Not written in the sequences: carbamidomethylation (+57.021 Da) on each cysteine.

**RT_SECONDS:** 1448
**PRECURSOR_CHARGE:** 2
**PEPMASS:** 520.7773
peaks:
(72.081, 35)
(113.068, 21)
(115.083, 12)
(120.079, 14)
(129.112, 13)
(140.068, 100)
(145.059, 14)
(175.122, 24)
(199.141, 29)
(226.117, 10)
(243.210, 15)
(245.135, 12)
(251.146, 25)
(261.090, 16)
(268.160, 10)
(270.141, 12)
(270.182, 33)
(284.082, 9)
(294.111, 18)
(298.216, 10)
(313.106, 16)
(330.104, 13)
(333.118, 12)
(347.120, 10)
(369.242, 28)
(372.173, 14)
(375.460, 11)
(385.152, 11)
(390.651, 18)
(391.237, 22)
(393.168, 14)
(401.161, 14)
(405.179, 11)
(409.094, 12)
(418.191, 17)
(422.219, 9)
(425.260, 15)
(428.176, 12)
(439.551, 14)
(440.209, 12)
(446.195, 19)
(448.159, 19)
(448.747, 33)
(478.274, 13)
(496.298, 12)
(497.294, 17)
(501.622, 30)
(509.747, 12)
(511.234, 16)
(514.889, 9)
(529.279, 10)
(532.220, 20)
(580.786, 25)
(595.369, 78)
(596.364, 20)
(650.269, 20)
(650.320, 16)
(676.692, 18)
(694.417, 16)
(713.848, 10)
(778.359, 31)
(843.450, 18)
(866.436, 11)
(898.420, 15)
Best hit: SGDSVVALHR - 99%
Modified residues: none | Molecular formula: C43H73N15O15 | From protein: Pyruvate kinase (L484_002343, W9RZ26) | Location: 484-493 | Precursor neutral mass: 1039.540 Da | Order not shown by the fragments: S1-G2, L8-H9
Assigned peaks:
* 72.081 = imm. V
* 129.112 = imm. R
* 145.059 = b2
* 175.122 = y1
* 270.182 = internal-VVA
* 347.120 = b4
* 391.237 = y7++
* 418.191 = a5
* 425.260 = y3
* 428.176 = b5-H2O
* 446.195 = b5
* 448.747 = y8++
* 496.298 = y4
* 595.369 = y5
* 866.436 = b9

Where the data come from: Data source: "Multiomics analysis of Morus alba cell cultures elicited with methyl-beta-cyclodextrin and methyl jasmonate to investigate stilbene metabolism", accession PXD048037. This one is from Morus alba. Recorded for this sample: material: suspension culture cells; extract: total protein, phenol extraction, tryptic digest. Enzymatic digestion was performed using trypsin. Instrument: 6550 iFunnel Q-TOF LC/MS (fragmentation by CID).